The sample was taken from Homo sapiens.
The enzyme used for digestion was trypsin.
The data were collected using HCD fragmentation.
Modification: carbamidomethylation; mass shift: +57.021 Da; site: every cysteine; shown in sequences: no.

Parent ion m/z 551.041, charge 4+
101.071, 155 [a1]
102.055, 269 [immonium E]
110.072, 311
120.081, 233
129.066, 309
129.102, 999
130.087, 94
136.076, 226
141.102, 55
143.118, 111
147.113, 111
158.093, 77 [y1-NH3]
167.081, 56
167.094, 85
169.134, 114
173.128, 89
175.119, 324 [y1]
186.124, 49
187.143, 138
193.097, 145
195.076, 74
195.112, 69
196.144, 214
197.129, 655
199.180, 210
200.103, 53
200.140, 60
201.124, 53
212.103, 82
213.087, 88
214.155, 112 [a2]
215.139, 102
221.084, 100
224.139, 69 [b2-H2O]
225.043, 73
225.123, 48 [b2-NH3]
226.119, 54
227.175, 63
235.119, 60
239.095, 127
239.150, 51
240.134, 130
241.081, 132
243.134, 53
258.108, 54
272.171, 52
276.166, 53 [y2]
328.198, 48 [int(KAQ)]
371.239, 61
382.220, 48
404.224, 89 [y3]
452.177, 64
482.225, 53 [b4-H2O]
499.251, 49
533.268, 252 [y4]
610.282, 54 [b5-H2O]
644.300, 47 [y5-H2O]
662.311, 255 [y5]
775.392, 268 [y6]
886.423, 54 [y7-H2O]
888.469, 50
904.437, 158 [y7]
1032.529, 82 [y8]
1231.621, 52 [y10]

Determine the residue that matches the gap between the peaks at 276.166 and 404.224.
With a residue mass of 128.059, glutamine (Q) matches the gap of 128.058.

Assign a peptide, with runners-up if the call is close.
QIEEQTIKAQKELEEQTR
ID confidence: firm, 99%
Runners-up: none found

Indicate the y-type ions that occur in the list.
y1, y2, y3, y4, y5, y6, y7, y8 and y10.